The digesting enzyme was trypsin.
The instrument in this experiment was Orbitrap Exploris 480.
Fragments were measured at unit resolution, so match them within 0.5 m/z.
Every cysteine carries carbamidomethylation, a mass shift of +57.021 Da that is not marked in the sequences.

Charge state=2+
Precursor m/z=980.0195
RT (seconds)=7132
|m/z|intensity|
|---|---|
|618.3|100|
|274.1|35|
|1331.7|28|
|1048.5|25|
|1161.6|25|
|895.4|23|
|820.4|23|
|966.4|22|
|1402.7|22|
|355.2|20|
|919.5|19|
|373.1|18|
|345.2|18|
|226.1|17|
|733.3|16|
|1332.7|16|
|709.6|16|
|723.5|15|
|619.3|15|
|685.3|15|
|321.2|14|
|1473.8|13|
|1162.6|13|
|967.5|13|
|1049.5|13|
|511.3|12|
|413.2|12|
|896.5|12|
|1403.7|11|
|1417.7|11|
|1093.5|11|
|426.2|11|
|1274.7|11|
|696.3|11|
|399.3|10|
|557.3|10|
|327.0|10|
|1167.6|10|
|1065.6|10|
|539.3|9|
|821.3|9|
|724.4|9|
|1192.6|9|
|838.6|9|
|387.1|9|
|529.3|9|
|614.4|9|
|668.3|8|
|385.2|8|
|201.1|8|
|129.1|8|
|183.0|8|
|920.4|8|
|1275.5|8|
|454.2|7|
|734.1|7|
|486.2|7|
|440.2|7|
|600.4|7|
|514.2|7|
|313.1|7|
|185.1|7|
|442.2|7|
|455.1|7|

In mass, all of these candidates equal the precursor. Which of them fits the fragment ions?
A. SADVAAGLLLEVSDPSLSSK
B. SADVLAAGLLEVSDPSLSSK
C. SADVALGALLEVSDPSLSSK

Option B. Matches among the b and y ions: 11 for A, 16 for B and 14 for C.

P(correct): 99%
Identified fragments: y3 (321.2) | y6 (618.3) | y7 (733.3) | y8 (820.4) | y9 (919.5) | y10 (1048.5) | y11 (1161.6) | y12 (1274.7) | y13 (1331.7) | y14 (1402.7) | y15 (1473.8) | b3 (274.1) | b4 (373.1) | b5 (486.2) | b6 (557.3) | b8 (685.3) | y1-H2O (129.1) | b4-H2O (355.2) | b6-H2O (539.3) | b8-NH3 (668.3) | a4 (345.2) | a6 (529.3) | y6 iso1 (619.3) | y8 iso1 (821.3) | y9 iso1 (920.4) | y10 iso1 (1049.5) | y11 iso1 (1162.6) | y12 iso1 (1275.5) | y13 iso1 (1332.7) | y14 iso1 (1403.7)